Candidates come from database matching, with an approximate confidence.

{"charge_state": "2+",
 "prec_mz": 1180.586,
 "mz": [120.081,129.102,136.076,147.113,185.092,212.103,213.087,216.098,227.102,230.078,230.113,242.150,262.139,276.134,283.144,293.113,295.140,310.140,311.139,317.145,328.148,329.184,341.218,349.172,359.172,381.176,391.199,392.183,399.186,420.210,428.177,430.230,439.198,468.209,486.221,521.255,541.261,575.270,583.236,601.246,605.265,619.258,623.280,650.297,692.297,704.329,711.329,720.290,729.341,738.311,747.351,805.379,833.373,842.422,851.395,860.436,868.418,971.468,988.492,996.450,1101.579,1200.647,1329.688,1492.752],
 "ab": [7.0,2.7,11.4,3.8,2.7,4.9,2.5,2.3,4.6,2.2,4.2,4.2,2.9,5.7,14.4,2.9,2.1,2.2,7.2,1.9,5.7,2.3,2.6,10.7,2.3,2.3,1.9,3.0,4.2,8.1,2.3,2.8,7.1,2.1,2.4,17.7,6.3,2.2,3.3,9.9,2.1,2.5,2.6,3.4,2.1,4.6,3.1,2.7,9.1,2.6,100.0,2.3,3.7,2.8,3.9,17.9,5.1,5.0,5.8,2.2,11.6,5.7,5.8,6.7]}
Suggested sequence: YFQTTNLYEVLQIPETASDK
Match confidence: high, 99%
Other possibilities: -
Mods: none | Elemental formula: C107H162N24O36 | Theoretical neutral mass: 2359.1584 Da | Explained intensity: 86% | Bond coverage: 15 of 19 | Observed mass: 2359.157 Da
Fragment matches: 747.351 (y7), 860.436 (y8), 521.255 (y5), 283.144 (a2), 1101.579 (y10), 136.076 (imm(Y)), 349.172 (y3), 601.246 (int(PETASD)), 729.341 (y7-H2O), 420.210 (y4), 311.139 (b2), 439.198 (b3), 120.081 (imm(F)), 1492.752 (y13), 988.492 (y9), 1329.688 (y12), 1200.647 (y11), 276.134 (int(FQ)), 328.148 (int(PET)), 868.418 (b7), 971.468 (y9-NH3), 212.103 (int(QT-H2O)), 227.102 (int(PE)), 242.150 (int(LQ)), 399.186 (int(PETA)), 230.113 (int(QT)), 851.395 (b7-NH3), 147.113 (y1), 650.297 (y6), 392.183 (int(YEV)), 293.113 (int(YE)), 262.139 (y2), 430.230 (int(TTNL)), 842.422 (y8-H2O), 129.102 (y1-H2O), 623.280 (b5-H2O), 738.311 (b6-NH3), 341.218 (int(VLQ)), 486.221 (int(PETAS)), 329.184 (int(TNL)), 216.098 (int(TN)), 310.140 (int(PET-H2O)), 317.145 (int(TTN)), 391.199 (int(NLY))

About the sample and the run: Organisms in this study: Spodoptera frugiperda and Trichoplusia ni. The peptides come from proteins digested with trypsin. Fragment m/z values are singly charged equivalents where a charge could be assigned, and as recorded otherwise.